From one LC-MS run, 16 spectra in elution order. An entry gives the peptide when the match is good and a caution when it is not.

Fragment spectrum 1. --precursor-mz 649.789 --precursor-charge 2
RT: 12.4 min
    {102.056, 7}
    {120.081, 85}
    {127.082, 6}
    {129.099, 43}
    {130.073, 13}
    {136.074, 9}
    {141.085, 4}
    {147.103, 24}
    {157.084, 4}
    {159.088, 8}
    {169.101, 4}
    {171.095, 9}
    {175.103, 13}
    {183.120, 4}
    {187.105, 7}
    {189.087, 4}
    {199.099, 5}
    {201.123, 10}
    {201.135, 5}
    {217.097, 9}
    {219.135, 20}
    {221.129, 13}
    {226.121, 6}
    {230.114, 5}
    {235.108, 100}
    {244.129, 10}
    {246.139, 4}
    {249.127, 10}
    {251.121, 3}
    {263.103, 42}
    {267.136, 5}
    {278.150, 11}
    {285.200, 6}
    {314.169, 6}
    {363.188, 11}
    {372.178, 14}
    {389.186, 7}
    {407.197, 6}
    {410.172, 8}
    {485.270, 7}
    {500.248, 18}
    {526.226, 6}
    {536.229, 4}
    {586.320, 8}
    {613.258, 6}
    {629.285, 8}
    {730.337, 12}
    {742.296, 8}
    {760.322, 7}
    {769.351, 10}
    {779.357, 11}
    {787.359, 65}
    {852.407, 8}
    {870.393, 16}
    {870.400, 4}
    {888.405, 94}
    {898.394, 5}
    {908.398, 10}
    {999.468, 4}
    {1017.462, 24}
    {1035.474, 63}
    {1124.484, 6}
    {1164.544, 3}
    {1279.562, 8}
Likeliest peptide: DFFTGTEHSEK picked at isotope +1 (confidence 99%)
Calculated mass: 1296.5622 Da | Cleavages seen: 7 of 10 | Residues whose order the peaks leave open: D1-F2, S9-K11
What each peak is:
102.056	imm(E)
120.081	imm(F)
235.108	a2
263.103	b2
363.188	y3
410.172	b3
500.248	y4
629.285	y5
730.337	y6
769.351	y7-H2O
787.359	y7
870.393	y8-H2O
888.405	y8
1017.462	y9-H2O
1035.474	y9
1164.544	y10-H2O

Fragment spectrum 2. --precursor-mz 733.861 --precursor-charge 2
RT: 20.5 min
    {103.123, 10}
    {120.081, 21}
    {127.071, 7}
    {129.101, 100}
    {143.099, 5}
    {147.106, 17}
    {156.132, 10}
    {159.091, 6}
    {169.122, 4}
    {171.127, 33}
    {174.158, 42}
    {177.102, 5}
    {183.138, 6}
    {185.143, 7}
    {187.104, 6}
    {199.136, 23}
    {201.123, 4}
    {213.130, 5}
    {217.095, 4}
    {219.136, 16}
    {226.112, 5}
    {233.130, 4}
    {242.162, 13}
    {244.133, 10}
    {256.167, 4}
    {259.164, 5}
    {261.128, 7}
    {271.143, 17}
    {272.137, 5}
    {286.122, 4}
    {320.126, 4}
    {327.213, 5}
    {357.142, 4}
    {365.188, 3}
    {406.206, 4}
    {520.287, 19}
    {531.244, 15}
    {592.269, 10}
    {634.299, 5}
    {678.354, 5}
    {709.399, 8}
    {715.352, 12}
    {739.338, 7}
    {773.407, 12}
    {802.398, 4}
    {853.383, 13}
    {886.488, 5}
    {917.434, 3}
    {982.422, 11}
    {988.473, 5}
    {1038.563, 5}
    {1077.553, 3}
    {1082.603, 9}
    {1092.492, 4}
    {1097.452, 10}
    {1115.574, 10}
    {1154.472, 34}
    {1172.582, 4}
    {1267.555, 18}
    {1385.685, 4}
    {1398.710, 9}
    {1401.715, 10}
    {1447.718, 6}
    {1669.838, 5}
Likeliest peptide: FGDPYLHSAIAM[Oxidation]K picked at isotope +1 (confidence 75%); or another sequence or form (confidence 25%)
What each peak is:
120.081	imm(F)
177.102	a2
320.126	b3
365.188	y3
709.399	y7-CH4SO
773.407	y7
886.488	y8
1082.603	y10-CH4SO
1172.582	b11

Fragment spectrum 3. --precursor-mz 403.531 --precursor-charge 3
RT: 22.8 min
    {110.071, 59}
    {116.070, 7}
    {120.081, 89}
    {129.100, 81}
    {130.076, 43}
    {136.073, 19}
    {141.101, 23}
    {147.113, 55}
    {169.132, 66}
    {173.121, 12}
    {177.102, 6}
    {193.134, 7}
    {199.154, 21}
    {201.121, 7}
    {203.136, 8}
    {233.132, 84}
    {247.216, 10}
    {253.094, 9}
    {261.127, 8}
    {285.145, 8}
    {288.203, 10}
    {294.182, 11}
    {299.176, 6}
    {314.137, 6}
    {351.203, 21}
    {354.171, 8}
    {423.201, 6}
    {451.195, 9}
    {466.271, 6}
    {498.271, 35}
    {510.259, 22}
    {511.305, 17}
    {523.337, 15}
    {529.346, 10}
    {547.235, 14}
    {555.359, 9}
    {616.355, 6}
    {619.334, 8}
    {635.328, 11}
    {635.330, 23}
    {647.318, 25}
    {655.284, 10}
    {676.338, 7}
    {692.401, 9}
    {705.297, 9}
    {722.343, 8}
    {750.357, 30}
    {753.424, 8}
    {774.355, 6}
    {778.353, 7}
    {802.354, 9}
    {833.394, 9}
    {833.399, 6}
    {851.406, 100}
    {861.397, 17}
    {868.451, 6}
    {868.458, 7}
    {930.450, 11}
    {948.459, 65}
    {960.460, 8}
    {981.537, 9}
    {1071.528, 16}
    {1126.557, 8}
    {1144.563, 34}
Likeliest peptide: M[Oxidation]LPTDHFGFK (confidence 99%)
Calculated mass: 1207.5696 Da | Cleavages seen: 8 of 9 | Residues whose order the peaks leave open: M1-L2
What each peak is:
110.071	imm(H)
120.081	imm(F)
147.113	y1
233.132	a2
253.094	internal-DH
261.127	b2
294.182	y2
314.137	internal-PTD
351.203	y3
451.195	internal-PTDH
498.271	y4
510.259	b5-CH4SO
635.330	y5
647.318	b6-CH4SO
655.284	internal-PTDHFG
750.357	y6
833.394	y7-H2O
851.406	y7
930.450	y8-H2O
948.459	y8

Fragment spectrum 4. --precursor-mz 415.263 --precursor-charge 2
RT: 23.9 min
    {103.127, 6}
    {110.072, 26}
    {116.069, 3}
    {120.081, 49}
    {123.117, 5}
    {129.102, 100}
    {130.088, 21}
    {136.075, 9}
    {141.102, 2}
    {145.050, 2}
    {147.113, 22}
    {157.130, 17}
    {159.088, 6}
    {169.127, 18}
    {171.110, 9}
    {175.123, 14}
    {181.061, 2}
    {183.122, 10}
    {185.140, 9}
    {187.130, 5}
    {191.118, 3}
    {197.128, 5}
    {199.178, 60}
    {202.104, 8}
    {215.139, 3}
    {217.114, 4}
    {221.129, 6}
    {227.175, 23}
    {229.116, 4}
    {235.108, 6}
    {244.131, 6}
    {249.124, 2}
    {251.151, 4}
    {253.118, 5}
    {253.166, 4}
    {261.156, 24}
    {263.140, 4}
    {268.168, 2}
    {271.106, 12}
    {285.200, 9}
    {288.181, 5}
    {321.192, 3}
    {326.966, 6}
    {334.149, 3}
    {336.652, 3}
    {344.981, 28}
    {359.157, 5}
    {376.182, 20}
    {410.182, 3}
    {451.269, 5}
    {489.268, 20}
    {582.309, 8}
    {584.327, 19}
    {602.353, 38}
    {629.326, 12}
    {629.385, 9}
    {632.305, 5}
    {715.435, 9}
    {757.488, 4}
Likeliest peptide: LLIIDNK picked at isotope +1 (confidence 99%)
Calculated mass: 827.5117 Da | Cleavages seen: 6 of 6 | Residues whose order the peaks leave open: none
What each peak is:
129.102	y1-H2O
130.088	y1-NH3
147.113	y1
199.178	a2
227.175	b2
244.131	y2-NH3
261.156	y2
359.157	y3-NH3
376.182	y3
489.268	y4
602.353	y5
715.435	y6

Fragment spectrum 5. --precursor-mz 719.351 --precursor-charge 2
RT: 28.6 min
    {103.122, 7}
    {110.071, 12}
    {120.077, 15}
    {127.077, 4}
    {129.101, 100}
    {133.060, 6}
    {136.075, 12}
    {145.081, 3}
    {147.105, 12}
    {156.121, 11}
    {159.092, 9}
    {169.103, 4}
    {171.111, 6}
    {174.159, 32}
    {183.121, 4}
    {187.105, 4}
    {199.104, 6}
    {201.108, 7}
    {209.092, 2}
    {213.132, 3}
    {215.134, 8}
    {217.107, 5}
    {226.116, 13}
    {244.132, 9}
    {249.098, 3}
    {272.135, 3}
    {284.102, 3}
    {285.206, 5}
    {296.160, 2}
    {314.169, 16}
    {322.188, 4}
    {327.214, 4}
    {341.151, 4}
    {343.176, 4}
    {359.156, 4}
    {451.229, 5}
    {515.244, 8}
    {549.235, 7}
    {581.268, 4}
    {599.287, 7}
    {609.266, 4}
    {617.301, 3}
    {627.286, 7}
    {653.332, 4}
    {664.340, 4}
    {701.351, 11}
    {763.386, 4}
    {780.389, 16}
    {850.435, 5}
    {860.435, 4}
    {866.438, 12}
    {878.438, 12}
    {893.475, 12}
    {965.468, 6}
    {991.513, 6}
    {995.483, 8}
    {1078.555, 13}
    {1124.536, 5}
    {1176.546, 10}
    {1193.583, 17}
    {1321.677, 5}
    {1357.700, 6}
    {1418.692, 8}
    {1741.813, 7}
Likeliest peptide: DKDGQITLDEFR picked at isotope +1 (confidence 90%)
Calculated mass: 1435.6943 Da | Cleavages seen: 7 of 11 | Residues whose order the peaks leave open: G4-Q5, T7-D9, F11-R12
What each peak is:
226.116	b2-H2O
244.132	b2
322.188	y2
359.156	b3
451.229	y3
549.235	y4-NH3
780.389	y6
893.475	y7
1078.555	y9
1176.546	y10-NH3
1193.583	y10
1321.677	y11

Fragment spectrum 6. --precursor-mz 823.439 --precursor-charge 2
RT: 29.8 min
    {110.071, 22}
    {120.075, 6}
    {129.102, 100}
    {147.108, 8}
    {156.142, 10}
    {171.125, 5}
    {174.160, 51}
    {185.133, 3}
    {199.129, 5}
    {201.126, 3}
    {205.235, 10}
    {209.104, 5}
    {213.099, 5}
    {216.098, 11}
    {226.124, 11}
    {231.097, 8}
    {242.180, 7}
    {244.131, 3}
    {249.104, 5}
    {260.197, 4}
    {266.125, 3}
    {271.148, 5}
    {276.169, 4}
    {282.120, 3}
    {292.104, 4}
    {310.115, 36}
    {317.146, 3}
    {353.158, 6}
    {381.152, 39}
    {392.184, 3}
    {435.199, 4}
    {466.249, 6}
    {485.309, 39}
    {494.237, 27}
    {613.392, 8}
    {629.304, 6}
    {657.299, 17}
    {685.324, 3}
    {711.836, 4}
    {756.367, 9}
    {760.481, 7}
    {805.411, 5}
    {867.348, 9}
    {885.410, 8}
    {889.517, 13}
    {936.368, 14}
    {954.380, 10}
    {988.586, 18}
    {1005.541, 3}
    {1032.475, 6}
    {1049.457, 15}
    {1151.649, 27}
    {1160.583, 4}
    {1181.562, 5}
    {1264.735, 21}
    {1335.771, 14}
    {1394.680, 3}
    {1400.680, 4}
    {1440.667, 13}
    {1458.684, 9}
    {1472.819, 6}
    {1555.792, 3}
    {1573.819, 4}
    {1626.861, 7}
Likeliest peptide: DGHALYVEFKPQLK picked at isotope +1 (confidence 99%)
Calculated mass: 1643.8671 Da | Cleavages seen: 10 of 13 | Residues whose order the peaks leave open: D1-G2, P11-Q12, L13-K14
What each peak is:
110.071	imm(H)
129.102	y1-H2O
209.104	internal-HA
260.197	y2
266.125	internal-GHA
276.169	internal-FK
282.120	a3
292.104	b3-H2O
310.115	b3
353.158	a4
381.152	b4
392.184	internal-YVE
485.309	y4
494.237	b5
629.304	a6
657.299	b6
756.367	b7
760.481	y6
885.410	b8
889.517	y7
988.586	y8
1032.475	b9
1151.649	y9
1160.583	b10
1264.735	y10
1335.771	y11
1472.819	y12

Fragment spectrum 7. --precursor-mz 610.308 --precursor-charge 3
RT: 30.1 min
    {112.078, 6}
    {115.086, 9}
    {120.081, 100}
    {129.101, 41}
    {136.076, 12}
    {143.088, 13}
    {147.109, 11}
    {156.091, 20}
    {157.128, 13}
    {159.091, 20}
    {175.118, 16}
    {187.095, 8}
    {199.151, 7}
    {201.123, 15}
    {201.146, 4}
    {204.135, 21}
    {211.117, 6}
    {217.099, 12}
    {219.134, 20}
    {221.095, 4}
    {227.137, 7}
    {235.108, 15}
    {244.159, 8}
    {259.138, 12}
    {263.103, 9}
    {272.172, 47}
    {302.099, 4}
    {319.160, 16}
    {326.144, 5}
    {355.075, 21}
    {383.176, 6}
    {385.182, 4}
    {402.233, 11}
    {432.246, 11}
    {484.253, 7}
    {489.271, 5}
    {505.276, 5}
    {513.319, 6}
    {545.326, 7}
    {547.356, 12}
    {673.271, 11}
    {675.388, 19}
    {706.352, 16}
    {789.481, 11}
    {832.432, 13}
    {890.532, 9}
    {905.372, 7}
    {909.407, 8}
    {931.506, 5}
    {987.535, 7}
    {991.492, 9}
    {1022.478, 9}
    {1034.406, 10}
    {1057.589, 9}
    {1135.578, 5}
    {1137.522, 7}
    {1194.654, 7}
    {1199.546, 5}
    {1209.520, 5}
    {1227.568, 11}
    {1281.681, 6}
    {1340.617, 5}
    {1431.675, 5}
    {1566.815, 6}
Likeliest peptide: FDGEVSHDGK[Formyl]ALIIDGK (confidence 75%); or another sequence or form (confidence 25%)
What each peak is:
120.081	imm(F)
204.135	y2
235.108	a2
263.103	b2
302.099	internal-DGE
319.160	y3
432.246	y4
545.326	y5
1057.589	y10
1194.654	y11
1281.681	y12
1566.815	y15

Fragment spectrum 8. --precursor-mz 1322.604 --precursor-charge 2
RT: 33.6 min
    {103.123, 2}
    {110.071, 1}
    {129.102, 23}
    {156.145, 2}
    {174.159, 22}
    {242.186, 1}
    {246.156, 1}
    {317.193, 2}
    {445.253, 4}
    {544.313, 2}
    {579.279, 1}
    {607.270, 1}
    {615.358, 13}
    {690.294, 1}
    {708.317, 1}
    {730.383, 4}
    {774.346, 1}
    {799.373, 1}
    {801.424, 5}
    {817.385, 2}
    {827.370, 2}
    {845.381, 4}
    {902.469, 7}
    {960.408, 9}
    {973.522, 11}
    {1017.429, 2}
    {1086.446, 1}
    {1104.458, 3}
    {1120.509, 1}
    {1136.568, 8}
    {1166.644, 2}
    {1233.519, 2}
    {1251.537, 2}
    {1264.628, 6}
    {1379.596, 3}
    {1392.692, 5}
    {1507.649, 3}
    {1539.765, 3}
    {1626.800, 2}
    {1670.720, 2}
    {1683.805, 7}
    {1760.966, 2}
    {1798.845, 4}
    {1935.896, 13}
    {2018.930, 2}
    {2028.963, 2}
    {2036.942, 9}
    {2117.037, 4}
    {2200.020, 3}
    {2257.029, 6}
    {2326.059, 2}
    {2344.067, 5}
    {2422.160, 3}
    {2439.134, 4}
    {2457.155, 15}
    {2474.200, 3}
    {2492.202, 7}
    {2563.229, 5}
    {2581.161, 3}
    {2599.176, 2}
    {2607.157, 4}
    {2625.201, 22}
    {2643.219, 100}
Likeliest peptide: ADLSGYTHDGSFQQYATADAVQAAR picked at isotope +1 (confidence 99%)
Calculated mass: 2642.1997 Da | Cleavages seen: 22 of 24 | Residues whose order the peaks leave open: A1-D2, A24-R25
What each peak is:
110.071	imm(H)
246.156	y2
317.193	y3
445.253	y4
544.313	y5
579.279	a6
607.270	b6
615.358	y6
690.294	b13++
708.317	b7
730.383	y7
801.424	y8
817.385	a8
827.370	b8-H2O
845.381	b8
902.469	y9
960.408	b9
973.522	y10
1017.429	b10
1086.446	b11-H2O
1104.458	b11
1120.509	y21-NH3++
1136.568	y11
1233.519	b12-H2O
1251.537	b12
1264.628	y12
1379.596	b13
1392.692	y13
1507.649	b14
1539.765	y14
1626.800	y15
1670.720	b15
1683.805	y16
1798.845	y17
1935.896	y18
2018.930	y19-H2O
2036.942	y19
2200.020	y20
2257.029	y21
2326.059	y22-H2O
2344.067	y22
2439.134	y23-H2O
2457.155	y23
2643.219	prec

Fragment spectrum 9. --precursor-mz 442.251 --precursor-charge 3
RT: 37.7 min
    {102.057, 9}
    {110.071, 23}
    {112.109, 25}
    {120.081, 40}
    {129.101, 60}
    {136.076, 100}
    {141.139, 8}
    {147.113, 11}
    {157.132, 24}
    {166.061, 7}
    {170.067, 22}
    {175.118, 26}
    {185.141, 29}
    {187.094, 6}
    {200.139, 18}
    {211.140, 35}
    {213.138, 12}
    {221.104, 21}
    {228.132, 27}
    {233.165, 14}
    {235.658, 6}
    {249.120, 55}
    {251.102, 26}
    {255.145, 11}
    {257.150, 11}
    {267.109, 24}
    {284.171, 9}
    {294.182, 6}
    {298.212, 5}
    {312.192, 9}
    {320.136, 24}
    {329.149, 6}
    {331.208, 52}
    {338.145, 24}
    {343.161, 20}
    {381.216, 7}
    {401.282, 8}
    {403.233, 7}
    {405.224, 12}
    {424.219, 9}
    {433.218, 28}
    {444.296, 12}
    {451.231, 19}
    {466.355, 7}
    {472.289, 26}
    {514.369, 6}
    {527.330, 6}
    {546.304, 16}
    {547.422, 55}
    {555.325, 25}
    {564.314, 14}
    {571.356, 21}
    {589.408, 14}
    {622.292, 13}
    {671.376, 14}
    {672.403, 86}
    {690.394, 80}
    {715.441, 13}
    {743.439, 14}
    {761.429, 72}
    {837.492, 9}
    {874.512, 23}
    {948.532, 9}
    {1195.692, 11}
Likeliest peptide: EHALLAYT[Dehydrated]LGVR (confidence 90%)
Calculated mass: 1323.7299 Da | Cleavages seen: 10 of 11 | Residues whose order the peaks leave open: G10-V11
What each peak is:
102.057	a1
110.071	imm(H)
136.076	imm(Y)
175.118	y1
267.109	b2
298.212	internal-ALL
320.136	b3-H2O
331.208	y3
338.145	b3
381.216	y7++
433.218	b4-H2O
444.296	y4
451.231	b4
527.330	y5
546.304	b5-H2O
564.314	b5
690.394	y6
761.429	y7
874.512	y8
1195.692	y11

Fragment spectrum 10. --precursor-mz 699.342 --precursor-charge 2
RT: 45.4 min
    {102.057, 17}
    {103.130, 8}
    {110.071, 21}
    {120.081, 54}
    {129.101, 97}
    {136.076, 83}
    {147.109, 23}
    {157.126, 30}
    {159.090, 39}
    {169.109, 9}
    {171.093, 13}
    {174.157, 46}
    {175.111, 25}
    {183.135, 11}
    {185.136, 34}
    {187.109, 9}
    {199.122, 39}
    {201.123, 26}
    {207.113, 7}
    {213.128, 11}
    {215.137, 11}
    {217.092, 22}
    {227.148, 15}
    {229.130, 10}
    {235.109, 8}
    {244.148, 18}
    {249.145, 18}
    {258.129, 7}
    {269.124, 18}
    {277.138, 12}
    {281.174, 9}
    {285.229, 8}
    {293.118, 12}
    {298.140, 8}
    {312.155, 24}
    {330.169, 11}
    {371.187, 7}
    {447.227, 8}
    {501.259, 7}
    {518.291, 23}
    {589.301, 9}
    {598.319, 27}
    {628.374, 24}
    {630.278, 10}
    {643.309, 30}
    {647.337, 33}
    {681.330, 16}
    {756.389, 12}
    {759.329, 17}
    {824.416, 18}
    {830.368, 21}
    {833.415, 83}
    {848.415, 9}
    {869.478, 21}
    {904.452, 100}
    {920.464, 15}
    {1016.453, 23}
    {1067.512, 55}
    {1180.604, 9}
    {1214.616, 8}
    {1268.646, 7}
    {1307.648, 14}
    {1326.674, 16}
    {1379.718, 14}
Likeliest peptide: ESLYAWETLER picked at isotope +1 (confidence 99%)
Calculated mass: 1395.6670 Da | Cleavages seen: 6 of 10 | Residues whose order the peaks leave open: E1-S2, T8-R11
What each peak is:
102.057	a1
136.076	imm(Y)
159.090	imm(W)
312.155	b3-H2O
330.169	b3
501.259	y4-NH3
518.291	y4
647.337	y5
833.415	y6
904.452	y7
1067.512	y8
1180.604	y9

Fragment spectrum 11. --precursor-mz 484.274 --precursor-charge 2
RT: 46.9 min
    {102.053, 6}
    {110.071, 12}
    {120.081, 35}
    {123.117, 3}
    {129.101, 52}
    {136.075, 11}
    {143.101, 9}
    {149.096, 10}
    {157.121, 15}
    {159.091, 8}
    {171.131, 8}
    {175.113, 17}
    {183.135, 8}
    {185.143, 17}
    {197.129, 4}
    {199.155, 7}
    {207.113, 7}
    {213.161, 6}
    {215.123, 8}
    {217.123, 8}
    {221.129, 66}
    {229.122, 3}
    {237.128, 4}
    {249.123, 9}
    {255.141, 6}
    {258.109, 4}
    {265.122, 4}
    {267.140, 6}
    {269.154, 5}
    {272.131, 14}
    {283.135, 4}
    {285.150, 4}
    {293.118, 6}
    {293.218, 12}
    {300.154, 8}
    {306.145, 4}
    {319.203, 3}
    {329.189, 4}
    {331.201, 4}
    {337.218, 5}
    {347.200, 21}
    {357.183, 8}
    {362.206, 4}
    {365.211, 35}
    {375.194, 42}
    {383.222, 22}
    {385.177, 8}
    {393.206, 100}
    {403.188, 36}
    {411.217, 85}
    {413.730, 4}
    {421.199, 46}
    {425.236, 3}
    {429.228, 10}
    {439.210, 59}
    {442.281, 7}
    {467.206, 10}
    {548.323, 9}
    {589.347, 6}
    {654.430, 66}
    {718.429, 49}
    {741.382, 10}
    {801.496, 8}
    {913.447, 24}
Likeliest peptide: unidentified

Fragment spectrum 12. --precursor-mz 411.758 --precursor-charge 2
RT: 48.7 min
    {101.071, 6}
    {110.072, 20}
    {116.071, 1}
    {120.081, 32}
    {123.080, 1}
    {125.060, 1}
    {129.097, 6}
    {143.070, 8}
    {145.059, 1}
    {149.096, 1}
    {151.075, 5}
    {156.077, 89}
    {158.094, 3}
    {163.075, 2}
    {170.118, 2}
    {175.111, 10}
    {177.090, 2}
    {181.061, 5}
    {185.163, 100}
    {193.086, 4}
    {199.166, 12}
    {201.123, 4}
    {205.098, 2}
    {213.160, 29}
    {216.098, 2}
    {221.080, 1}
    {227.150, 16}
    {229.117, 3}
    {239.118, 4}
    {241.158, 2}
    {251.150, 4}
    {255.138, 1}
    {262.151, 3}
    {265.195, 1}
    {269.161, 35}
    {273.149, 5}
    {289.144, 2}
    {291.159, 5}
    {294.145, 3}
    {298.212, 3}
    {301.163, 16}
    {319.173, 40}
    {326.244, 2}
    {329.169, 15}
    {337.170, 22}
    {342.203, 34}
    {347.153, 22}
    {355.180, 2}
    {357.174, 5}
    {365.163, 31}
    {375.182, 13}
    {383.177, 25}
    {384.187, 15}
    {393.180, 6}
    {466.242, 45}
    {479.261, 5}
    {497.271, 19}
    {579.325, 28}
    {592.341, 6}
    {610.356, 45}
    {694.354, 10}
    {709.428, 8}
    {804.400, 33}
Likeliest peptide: LVLLDLH (confidence 99%)
Calculated mass: 821.5011 Da | Cleavages seen: 6 of 6 | Residues whose order the peaks leave open: none
What each peak is:
110.072	imm(H)
156.077	y1
185.163	a2
201.123	internal-LD-CO
213.160	b2
229.117	internal-LD
251.150	y2-H2O
269.161	y2
326.244	b3
342.203	internal-LLD
384.187	y3
479.261	y4-H2O
497.271	y4
592.341	y5-H2O
610.356	y5
709.428	y6

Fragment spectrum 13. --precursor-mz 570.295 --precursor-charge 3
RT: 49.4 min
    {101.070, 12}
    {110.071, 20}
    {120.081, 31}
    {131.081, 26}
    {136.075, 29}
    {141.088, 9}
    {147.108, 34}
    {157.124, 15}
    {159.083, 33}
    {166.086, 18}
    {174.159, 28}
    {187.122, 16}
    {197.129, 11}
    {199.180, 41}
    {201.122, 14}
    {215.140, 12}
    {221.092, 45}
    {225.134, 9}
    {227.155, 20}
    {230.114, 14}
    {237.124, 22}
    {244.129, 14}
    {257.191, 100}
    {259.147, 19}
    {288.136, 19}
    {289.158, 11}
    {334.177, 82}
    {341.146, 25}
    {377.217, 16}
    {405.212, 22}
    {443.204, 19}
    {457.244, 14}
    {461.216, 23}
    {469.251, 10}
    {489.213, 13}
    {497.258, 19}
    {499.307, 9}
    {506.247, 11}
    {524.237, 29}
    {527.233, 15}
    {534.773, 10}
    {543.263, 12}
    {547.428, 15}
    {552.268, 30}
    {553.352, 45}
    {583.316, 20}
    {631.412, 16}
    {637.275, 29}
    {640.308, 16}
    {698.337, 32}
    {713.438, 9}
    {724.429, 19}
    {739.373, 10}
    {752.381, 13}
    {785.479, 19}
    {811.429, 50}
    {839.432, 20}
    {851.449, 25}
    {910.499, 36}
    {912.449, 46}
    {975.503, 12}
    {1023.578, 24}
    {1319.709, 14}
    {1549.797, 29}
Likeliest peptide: ASPDQWLVLDHLADK picked at isotope +1 (confidence 90%)
Calculated mass: 1706.8628 Da | Cleavages seen: 6 of 14 | Residues whose order the peaks leave open: A1-S2, P3-W6, H11-K15
What each peak is:
101.070	imm(Q)
110.071	imm(H)
131.081	a2
244.129	y2-H2O
583.316	y5
698.337	y6
811.429	y7
910.499	y8
1023.578	y9
1319.709	y11-H2O
1549.797	y13

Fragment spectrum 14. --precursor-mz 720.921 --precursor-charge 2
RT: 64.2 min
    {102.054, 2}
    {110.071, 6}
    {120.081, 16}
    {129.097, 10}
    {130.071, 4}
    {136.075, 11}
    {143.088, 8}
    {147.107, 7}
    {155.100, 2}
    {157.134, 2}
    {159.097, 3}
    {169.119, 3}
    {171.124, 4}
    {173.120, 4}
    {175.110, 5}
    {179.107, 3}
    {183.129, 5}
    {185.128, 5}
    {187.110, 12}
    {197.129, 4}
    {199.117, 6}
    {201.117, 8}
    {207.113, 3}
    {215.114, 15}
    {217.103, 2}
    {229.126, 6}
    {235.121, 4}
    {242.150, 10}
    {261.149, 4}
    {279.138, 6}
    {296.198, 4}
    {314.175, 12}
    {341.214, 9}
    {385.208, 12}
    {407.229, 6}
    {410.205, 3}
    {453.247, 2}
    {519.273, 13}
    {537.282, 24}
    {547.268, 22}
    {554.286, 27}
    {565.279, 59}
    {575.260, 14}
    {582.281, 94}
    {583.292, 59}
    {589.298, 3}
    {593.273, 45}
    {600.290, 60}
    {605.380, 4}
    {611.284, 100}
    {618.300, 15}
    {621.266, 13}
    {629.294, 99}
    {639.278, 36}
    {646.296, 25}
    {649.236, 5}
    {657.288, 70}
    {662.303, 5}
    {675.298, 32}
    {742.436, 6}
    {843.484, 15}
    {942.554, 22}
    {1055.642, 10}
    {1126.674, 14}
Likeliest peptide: DVVAIVTHGIFLR picked at isotope +1 (confidence 55%); or another sequence or form (confidence 45%)
What each peak is:
110.071	imm(H)
120.081	imm(F)
187.110	a2
314.175	b3
385.208	b4
605.380	y5
742.436	y6
843.484	y7
942.554	y8
1055.642	y9
1126.674	y10

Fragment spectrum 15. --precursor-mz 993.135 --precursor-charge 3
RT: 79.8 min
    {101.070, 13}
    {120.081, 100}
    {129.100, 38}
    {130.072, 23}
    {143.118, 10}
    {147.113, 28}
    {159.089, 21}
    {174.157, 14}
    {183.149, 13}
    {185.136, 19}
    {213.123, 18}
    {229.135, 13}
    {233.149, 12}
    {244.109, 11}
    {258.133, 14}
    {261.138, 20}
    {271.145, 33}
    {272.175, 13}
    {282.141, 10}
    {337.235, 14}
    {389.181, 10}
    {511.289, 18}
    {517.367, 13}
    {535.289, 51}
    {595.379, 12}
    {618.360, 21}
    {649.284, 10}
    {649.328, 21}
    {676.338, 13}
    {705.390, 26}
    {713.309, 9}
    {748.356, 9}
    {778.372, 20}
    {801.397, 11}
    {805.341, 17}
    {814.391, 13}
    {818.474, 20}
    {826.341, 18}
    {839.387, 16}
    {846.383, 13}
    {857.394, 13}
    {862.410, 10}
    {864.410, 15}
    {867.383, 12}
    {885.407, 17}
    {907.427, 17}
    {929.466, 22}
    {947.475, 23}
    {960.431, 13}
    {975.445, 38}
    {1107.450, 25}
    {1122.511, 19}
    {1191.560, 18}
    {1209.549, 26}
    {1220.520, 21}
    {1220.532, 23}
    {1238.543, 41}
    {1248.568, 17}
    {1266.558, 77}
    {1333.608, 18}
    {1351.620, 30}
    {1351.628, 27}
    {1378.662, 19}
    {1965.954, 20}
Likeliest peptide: QFSGFDGSPDSLLFVLGSTNEENPYQK picked at isotope +1 (confidence 90%)
Calculated mass: 2975.3825 Da | Cleavages seen: 11 of 26 | Residues whose order the peaks leave open: Q1-S8, P9-L12, F14-L16, T19-N20, P24-Q26
What each peak is:
101.070	a1
120.081	imm(F)
147.113	y1
389.181	internal-PYQ
535.289	y4
649.328	y5
778.372	y6
826.341	b8
907.427	y7
1107.450	b11-H2O
1122.511	y9
1209.549	y10
1220.520	b12-H2O
1238.543	b12
1248.568	y11-H2O
1266.558	y11
1333.608	b13-H2O
1351.620	b13

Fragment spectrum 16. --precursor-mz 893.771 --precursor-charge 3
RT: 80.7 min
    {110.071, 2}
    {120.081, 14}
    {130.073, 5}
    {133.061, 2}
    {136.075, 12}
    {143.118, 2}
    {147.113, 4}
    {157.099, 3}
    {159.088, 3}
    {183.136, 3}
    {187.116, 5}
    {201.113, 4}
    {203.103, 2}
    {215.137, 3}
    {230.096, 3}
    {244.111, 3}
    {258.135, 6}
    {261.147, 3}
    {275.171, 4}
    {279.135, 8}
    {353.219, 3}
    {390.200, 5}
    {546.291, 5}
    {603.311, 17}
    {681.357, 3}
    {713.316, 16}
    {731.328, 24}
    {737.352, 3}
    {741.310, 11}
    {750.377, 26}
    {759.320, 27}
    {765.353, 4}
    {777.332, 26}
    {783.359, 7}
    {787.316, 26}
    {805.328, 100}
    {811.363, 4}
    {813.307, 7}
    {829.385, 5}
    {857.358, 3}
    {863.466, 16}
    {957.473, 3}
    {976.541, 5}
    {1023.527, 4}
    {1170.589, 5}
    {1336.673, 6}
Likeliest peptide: VAYSLFFEN[Deamidated]GNVDSGTLLFGGVDQK picked at isotope +1 (confidence 75%); or VAYSLFFENGN[Deamidated]VDSGTLLFGGVDQK picked at isotope +1 (confidence 15%)
What each peak is (top candidate):
120.081	imm(F)
136.075	imm(Y)
143.118	a2
147.113	y1
275.171	y2
390.200	y3
546.291	y5
603.311	y6
681.357	b6
750.377	y7
863.466	y8
957.473	b8
976.541	y9
1336.673	y13

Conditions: Proteins were digested with trypsin.